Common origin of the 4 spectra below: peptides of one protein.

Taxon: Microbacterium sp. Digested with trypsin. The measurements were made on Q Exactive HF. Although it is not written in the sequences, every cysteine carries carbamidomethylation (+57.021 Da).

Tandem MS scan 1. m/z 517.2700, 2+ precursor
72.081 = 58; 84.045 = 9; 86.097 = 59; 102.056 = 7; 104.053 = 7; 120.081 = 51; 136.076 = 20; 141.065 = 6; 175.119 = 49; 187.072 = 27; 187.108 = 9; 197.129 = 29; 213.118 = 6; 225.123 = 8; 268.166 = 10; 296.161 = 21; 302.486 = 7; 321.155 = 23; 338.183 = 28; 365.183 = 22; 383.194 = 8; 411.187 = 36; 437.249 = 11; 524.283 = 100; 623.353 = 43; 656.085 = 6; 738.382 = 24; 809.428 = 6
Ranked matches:
* [Gln->pyro-Glu]-QLADVSVYR - very high, 99%
Fragment matches:
524.283 → y(4)
86.097 → immonium L/I
72.081 → immonium V
175.119 → y(1)
623.353 → y(5)
411.187 → b(4)
197.129 → a(2)
338.183 → y(2)
187.072 → int AD
738.382 → y(6)
321.155 → y(2)-NH3
296.161 → b(3)
136.076 → immonium Y
437.249 → y(3)
268.166 → a(3)
187.108 → int VS
84.045 → a(1)
383.194 → a(4)
225.123 → b(2)

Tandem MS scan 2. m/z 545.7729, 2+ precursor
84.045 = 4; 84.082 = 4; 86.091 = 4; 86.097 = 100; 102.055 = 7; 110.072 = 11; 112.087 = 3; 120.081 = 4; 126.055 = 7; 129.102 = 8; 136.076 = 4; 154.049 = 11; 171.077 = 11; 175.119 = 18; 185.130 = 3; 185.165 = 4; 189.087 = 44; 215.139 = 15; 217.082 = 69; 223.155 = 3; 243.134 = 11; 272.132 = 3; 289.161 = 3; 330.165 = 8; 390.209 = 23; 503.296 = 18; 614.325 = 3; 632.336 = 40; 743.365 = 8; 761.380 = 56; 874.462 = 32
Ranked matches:
* SEIEEITNR - very high, 99%
Fragment matches:
86.097 → immonium L/I
217.082 → b(2)
761.380 → y(6)
189.087 → a(2)
632.336 → y(5)
874.462 → y(7)
390.209 → y(3)
503.296 → y(4)
175.119 → y(1)
215.139 → int IT
243.134 → int EI
743.365 → y(6)-H2O
330.165 → b(3)
102.055 → immonium E
84.045 → immonium E-H2O
112.087 → immonium R-NH3
614.325 → y(5)-H2O
289.161 → y(2)
272.132 → y(2)-NH3

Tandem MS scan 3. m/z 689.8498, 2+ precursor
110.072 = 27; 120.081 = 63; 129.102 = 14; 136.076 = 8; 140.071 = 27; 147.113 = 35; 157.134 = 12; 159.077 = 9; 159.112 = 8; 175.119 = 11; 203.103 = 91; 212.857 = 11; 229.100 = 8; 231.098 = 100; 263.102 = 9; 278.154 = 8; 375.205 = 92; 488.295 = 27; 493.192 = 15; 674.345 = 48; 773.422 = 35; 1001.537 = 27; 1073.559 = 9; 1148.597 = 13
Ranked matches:
* TEFDIVGELPMK - very high, 99%
Fragment matches:
231.098 → b(2)
375.205 → y(3)
203.103 → a(2)
120.081 → immonium F
674.345 → y(6)
773.422 → y(7)
147.113 → y(1)
1001.537 → y(9)
488.295 → y(4)
493.192 → b(4)
129.102 → y(1)-H2O
1148.597 → y(10)
263.102 → int FD
229.100 → int PM
278.154 → y(2)

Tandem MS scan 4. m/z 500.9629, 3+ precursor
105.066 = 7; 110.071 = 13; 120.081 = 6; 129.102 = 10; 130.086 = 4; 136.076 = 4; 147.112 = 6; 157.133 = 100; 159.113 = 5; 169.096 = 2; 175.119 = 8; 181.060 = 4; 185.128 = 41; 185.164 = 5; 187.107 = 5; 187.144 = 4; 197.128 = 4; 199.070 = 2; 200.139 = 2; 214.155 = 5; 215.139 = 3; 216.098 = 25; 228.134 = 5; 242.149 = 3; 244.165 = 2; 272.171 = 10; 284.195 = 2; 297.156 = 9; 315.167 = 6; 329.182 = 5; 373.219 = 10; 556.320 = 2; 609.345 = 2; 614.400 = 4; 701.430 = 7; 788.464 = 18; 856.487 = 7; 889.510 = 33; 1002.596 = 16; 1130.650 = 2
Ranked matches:
* AIVSQLTSSLKTPR - very high, 99%
Fragment matches:
157.133 → a(2)
185.128 → b(2)
889.510 → y(8)
216.098 → int SQ
788.464 → y(7)
1002.596 → y(9)
272.171 → y(2)
373.219 → y(3)
297.156 → int VSQ-H2O
175.119 → y(1)
701.430 → y(6)
315.167 → int VSQ
329.182 → int SQL
159.113 → int VS-CO
214.155 → int QL-CO
187.107 → int VS
614.400 → y(5)
197.128 → int LT-H2O
187.144 → int LT-CO
215.139 → int LT
242.149 → int QL
556.320 → b(11)-NH3 2+
284.195 → b(3)
1130.650 → y(10)
169.096 → int VS-H2O
609.345 → y(11) 2+

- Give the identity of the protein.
  Alanine--tRNA ligase (alaS, A0AAD3X4U3, Microbacterium maritypicum).

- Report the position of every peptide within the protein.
  TEFDIVGELPMK (215-226), QLADVSVYR (446-454), SEIEEITNR (617-625), AIVSQLTSSLKTPR (720-733).

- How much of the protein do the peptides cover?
  44 of 886 residues, which is 5%.